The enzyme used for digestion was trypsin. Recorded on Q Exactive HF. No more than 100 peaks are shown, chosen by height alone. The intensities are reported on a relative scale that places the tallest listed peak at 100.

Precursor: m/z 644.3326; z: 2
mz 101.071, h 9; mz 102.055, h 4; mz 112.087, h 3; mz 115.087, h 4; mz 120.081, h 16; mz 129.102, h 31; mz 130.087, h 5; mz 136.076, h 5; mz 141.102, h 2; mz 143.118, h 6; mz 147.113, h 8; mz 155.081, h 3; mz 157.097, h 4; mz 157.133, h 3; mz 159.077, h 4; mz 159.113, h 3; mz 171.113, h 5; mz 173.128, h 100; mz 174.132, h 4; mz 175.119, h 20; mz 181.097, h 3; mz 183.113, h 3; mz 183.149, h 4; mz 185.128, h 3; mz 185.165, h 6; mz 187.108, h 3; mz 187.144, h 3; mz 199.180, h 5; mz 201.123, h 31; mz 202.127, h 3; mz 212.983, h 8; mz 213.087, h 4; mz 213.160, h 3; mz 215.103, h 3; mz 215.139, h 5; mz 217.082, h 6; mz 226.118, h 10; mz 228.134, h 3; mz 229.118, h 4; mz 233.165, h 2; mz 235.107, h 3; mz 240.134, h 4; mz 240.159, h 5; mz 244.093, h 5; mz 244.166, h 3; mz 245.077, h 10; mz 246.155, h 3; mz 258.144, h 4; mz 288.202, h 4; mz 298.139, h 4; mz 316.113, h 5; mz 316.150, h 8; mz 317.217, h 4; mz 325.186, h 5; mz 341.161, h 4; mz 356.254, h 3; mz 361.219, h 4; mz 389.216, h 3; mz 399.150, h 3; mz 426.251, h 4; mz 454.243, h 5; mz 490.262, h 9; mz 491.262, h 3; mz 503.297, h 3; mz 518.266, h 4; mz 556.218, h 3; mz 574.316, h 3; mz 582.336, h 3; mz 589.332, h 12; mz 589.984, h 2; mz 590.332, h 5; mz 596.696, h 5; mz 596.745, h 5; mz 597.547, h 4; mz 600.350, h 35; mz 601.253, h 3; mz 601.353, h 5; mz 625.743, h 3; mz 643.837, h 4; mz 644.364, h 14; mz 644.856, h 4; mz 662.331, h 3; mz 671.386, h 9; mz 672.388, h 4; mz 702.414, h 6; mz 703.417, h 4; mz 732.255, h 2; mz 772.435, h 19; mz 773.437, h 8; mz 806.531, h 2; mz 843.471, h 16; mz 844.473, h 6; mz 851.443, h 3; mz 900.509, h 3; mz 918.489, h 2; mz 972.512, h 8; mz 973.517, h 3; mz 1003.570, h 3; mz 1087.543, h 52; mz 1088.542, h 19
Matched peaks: 147.11 [y1] | 317.22 [y3] | 503.30 [y4] | 600.35 [y5] | 671.39 [y6] | 772.44 [y7] | 843.47 [y8] | 972.51 [y9] | 1087.54 [y10] | 201.12 [b2] | 316.15 [b3] | 129.10 [y1-H2O] | 130.09 [y1-NH3] | 183.11 [b2-H2O] | 298.14 [b3-H2O] | 173.13 [a2] | 143.12 [int GI-CO] | 171.11 [int GI] | 187.11 [int VD-CO] | 215.10 [int VD] | 217.08 [int DE-CO] | 245.08 [int DE] | 316.11 [int DEA] | 341.16 [int PWG] | 454.24 [int PWGI] | 102.06 [imm(E)] | 174.13 [a2 13C] | 202.13 [b2 13C] | 601.35 [y5 13C] | 672.39 [y6 13C] | 773.44 [y7 13C] | 844.47 [y8 13C] | 973.52 [y9 13C] | 1088.54 [y10 13C]
Suggested sequence: TVDEATAPWGIK
Certainty: firm
Chemical formula: C58H90N14O19 | Calculated mass: 1286.6507 Da | Bond coverage: 9 of 11 | Stretches of unproven order: T1-V2, G10-I11